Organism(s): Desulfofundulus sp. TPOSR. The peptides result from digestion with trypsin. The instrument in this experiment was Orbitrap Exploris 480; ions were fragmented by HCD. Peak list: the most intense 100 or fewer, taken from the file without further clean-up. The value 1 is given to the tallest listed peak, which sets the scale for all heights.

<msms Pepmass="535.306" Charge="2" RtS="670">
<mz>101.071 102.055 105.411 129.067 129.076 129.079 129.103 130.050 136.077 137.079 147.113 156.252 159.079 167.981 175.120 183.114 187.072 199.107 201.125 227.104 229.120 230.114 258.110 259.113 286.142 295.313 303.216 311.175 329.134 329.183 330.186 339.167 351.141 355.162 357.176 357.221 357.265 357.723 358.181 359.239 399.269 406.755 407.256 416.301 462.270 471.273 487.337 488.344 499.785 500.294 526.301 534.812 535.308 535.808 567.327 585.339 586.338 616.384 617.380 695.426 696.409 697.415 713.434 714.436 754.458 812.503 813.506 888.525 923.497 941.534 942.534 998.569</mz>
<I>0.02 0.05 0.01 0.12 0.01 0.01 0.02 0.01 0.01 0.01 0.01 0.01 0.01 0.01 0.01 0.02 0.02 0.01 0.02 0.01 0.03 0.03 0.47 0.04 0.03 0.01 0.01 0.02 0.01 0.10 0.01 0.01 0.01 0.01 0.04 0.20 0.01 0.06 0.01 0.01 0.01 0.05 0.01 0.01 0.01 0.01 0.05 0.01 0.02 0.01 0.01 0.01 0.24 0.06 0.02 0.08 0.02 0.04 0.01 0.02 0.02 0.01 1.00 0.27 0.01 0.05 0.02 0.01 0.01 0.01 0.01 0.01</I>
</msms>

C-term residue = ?
The residue is lysine (K).

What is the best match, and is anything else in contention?
AGEVPEAIRK
Assignment confidence: 99%

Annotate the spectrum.
147.113,y1
303.216,y2
416.301,y3
487.337,y4
616.384,y5
713.434,y6
357.221,y6 2+
812.503,y7
406.755,y7 2+
471.273,y8 2+
998.569,y9
499.785,y9 2+
129.067,b2
258.110,b3
357.176,b4
923.497,b9
129.103,y1-H2O
399.269,y3-NH3
695.426,y6-H2O
696.409,y6-NH3
462.270,y8-H2O 2+
339.167,b4-H2O
101.071,a2
230.114,a3
329.183,a4
526.301,p-H2O 2+
535.308,p 2+
159.079,internal GE-CO
187.072,internal GE
199.107,internal PE-CO
201.125,internal EV-CO
227.104,internal PE
229.120,internal EV
286.142,internal GEV
567.327,internal PEAIR
102.055,Imm-E
259.113,b3 M+1
330.186,a4 M+1
357.723,y6 2+ M+1
407.256,y7 2+ M+1
488.344,y4 M+1
535.808,p 2+ M+1
697.415,y6-NH3 M+1
714.436,y6 M+1
813.506,y7 M+1

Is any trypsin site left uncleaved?
Yes: after R9 (1 in all).

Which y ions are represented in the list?
y1, y2, y3, y4, y5, y6, y7, y8 and y9.